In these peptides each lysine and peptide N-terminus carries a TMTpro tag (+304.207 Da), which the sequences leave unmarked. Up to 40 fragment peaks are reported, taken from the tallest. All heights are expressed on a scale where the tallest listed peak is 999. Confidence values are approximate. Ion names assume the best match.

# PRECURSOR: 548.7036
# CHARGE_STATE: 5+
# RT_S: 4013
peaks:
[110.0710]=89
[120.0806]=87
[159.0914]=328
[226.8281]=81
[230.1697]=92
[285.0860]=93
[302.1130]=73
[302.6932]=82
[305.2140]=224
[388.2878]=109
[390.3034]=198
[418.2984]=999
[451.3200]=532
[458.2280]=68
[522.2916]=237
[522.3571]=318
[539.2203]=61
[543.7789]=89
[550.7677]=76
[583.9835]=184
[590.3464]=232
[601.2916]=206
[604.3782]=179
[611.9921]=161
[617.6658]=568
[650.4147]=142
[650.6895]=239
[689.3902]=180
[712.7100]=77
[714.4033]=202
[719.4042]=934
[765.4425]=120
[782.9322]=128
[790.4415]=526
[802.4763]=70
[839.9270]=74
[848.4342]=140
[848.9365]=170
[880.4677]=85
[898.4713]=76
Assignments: 418.2984: b1, 719.4042: b3, 617.6658: y11+++, 451.3200: y1, 790.4415: b4, 159.0914: immonium W, 522.3571: y2, 650.6895: y12+++, 522.2916: y8+++, 305.2140: cleaved tag, 714.4033: y7++, 390.3034: a1, 583.9835: y10+++, 604.3782: b2, 650.4147: y3, 782.9322: y8++, 765.4425: y4, 110.0710: immonium H, 880.4677: y5, 712.7100: y14+++, 302.1130: int. WD
Candidate sequences:
1. LWDAVTGQHDKDDQAK (99%)
Modified residues: only the fixed ones; Molecular formula: C102[13C]21H194N26[15N]6O37; Calculated mass: 2738.4809 Da; Explained intensity: 75%; Cleavages seen: 13 of 15; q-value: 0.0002; Observed mass: 2738.482 Da; Order not fixed by the main ion series: G7-Q8, D10-K11

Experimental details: Enzymatic digestion was performed using trypsin. Measurements were performed with Orbitrap Fusion Lumos as the instrument.